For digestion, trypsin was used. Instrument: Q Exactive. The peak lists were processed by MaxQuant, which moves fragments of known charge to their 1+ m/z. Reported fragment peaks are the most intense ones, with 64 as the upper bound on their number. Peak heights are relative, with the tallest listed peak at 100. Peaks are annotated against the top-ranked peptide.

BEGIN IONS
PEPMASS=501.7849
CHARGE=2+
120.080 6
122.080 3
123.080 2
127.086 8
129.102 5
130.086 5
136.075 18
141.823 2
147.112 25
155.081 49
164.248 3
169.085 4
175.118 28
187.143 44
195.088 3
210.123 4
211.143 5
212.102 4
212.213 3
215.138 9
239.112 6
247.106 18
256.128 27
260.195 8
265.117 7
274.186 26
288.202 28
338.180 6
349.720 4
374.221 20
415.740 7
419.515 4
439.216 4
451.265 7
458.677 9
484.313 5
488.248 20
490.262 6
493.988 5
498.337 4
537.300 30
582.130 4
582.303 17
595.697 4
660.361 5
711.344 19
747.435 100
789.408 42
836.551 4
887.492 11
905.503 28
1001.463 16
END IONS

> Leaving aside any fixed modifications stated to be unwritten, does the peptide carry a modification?
No, none to report.

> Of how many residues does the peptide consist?
It has 9 residues.

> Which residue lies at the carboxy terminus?
K, lysine.

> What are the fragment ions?
ion	m/z
y1+ +K	147.112
y2+ +I	260.195
y4+ +YN	537.300
y6+ +PL	747.435
y6++	374.221
y8+ +GT	905.503
b2+ +PG	155.081
b3+ +T	256.128
y1-H2O+	129.102
y1-NH3+	130.086
y7-H2O++	415.740
y8-H2O+	887.492
a2+	127.086
PL internal	211.143
PLYN internal	488.248
imm Y	136.075

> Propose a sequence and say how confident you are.
#1 PGTPLYNIK, probability 0.99

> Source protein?
Elongation factor 2 (LOS1, Q9ASR1), residues 762 to 770; it is shared, with other genes numbering 6.

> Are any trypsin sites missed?
None present.

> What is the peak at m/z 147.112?
m/z 147.112 represents y1+, namely the last residue (K), charge 1+.